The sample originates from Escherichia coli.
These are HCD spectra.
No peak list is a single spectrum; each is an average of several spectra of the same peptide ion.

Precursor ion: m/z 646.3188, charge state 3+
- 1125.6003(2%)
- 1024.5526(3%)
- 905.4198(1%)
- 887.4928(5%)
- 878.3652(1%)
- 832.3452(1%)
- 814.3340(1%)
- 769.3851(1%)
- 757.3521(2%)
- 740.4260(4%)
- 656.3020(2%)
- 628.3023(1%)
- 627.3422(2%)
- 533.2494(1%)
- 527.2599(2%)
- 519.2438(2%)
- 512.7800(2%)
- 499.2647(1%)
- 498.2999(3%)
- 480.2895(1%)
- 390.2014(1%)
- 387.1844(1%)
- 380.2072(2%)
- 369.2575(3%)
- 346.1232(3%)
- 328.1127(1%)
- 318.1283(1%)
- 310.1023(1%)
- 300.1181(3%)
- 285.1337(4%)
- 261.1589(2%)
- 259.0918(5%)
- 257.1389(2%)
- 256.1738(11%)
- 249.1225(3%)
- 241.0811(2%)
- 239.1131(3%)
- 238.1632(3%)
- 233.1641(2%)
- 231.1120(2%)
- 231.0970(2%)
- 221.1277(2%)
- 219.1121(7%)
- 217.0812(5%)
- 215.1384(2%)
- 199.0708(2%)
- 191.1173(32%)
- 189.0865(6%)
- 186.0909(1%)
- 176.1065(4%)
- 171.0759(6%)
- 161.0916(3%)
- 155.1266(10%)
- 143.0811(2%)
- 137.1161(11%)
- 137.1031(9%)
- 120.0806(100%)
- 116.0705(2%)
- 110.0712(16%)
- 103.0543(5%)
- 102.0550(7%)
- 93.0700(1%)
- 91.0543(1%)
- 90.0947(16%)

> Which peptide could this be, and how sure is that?
AFTSEEFTHFLEELTK(+8), probability 0.99

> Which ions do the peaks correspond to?
102.0550: immonium E
110.0712: immonium H
137.1161: y1-18
155.1266: y1
161.0916: internal TS-28
171.0759: internal TS-18
189.0865: internal TS
191.1173: a2
199.0708: internal SE-18
215.1384: internal LT
217.0812: internal SE
219.1121: b2
221.1277: internal FT-28
231.0970: internal EE-28
231.1120: internal FT-18
233.1641: internal FL-28
238.1632: y2-18
239.1131: internal TH
241.0811: internal EE-18
249.1225: internal FT
256.1738: y2
257.1389: internal HF-28
259.0918: internal EE
261.1589: internal FL
285.1337: internal HF
300.1181: internal TSE-18
318.1283: internal TSE
328.1127: internal SEE-18
346.1232: internal SEE
369.2575: y3
390.2014: internal FLE
480.2895: y4-18
498.2999: y4
499.2647: internal THFL
512.7800: y8^2
519.2438: internal FLEE
527.2599: internal HFLE
533.2494: internal FTHF
627.3422: y5
740.4260: y6
887.4928: y7
1024.5526: y8
1125.6003: y9

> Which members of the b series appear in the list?
b2.